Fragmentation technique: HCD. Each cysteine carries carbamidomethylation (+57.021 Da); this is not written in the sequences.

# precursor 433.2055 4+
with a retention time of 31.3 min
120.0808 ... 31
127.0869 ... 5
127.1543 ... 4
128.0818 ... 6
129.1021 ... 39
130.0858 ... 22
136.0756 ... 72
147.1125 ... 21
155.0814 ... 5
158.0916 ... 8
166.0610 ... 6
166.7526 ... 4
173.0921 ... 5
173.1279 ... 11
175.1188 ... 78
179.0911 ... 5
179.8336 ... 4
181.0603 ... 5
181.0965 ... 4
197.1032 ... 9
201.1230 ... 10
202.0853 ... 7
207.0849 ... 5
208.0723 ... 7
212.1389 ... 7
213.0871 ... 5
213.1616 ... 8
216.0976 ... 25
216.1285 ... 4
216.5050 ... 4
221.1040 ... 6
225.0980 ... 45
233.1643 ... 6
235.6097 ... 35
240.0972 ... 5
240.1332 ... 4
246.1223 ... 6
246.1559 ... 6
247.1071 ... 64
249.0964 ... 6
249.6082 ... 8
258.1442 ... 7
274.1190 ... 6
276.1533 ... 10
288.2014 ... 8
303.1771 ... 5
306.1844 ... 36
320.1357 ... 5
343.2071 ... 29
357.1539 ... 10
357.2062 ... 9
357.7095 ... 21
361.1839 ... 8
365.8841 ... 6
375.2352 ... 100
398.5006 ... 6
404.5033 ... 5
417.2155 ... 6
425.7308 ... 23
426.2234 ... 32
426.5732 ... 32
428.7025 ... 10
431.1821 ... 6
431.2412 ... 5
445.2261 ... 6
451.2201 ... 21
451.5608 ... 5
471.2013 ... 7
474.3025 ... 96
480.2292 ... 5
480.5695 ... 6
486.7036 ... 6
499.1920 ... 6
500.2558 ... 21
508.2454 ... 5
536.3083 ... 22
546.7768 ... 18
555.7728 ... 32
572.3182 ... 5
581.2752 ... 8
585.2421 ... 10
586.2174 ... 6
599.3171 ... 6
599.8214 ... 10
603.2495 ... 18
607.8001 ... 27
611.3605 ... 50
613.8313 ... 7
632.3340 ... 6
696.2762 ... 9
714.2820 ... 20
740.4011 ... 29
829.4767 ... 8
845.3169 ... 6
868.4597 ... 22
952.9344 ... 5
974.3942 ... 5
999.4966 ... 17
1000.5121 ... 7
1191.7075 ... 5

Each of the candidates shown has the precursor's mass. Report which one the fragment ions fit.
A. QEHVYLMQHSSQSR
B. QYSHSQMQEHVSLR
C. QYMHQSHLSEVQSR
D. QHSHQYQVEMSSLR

Selected: B, QYSHSQMQEHVSLR.

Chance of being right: 0.99
What each peak is:
136.08  immonium Y
158.09  y1-NH3
173.13  internal SL-CO
175.12  y1
197.10  internal SH-CO
201.12  internal SL
207.08  internal SH-H2O
216.10  internal SQ
225.10  internal SH
249.61  b4-H2O²⁺
274.12  b2-H2O
288.20  y2
306.18  y5²⁺
357.15  b6-H2O²⁺
375.24  y3
425.73  y7-H2O²⁺
426.22  y7-NH3²⁺
428.70  parent-H2O⁴⁺
451.22  y11³⁺
474.30  y4
480.23  y12³⁺
486.70  b8-H2O²⁺
499.19  b4-NH3
500.26  y8²⁺
555.77  y9-NH3²⁺
585.24  b5-H2O
586.22  b5-NH3
603.25  b5
607.80  y10²⁺
611.36  y5
714.28  b6-NH3
740.40  y6
845.32  b7-NH3
868.46  y7
999.50  y8